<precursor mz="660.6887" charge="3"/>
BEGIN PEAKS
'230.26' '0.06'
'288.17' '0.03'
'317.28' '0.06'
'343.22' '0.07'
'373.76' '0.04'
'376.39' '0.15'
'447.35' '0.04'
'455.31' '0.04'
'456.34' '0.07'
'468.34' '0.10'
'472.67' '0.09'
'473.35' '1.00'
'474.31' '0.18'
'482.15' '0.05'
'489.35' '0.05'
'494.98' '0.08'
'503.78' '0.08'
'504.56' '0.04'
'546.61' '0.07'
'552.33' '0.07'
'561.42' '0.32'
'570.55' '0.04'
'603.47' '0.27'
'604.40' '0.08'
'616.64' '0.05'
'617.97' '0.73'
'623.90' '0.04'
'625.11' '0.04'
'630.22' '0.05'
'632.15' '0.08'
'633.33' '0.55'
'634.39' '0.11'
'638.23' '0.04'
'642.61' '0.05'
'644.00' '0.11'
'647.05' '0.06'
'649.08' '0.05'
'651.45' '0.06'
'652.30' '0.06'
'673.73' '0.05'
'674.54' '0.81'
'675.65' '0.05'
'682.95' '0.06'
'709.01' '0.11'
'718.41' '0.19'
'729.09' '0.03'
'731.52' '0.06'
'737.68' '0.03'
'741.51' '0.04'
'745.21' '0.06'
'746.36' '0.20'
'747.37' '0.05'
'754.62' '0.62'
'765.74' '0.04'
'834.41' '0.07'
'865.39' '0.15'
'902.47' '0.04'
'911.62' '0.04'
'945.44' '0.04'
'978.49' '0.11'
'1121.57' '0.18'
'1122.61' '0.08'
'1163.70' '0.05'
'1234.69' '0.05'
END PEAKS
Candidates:
1. (+229.16)-VNDFETADILC(+57.02)PK(+229.16) [99%]
Elemental formula: C82[13C]8H144N18[15N]2O27S; Bonds covered: 8 of 12; From protein: Kinetochore protein Nuf2 (NUF2, Q9BZD4); Residues: 101-113; Stretches of unproven order: V1-E5
Fragment assignments:
mz,ion
317.28,y3++
373.76,y4++
376.39,y1
455.31,y2-H2O
456.34,y2-NH3
468.34,b6++
473.35,y2
474.31,y2 isotope
503.78,b7++
552.33,b8-H2O++
561.42,b8++
617.97,b9++
633.33,y3
634.39,y3 isotope
674.54,b10++
746.36,y4
747.37,y4 isotope
754.62,b11++
834.41,b5
978.49,a7
1121.57,b8
1122.61,b8 isotope
1234.69,b9

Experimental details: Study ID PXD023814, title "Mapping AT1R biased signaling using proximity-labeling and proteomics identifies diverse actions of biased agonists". The sample comes from Homo sapiens. Experimental condition: material: cells (streptavidin-enriched proximity-labeled proteins); genotype: doxycycline-inducible AT1R-APEX overexpression; extract: biotin-streptavidin enrichment; method: TMT multiplexed labeling, Orbitrap. Digestion of the proteins employed trypsin. Peptides were fragmented with CID. MS2 resolution: low (0.5 m/z tolerance).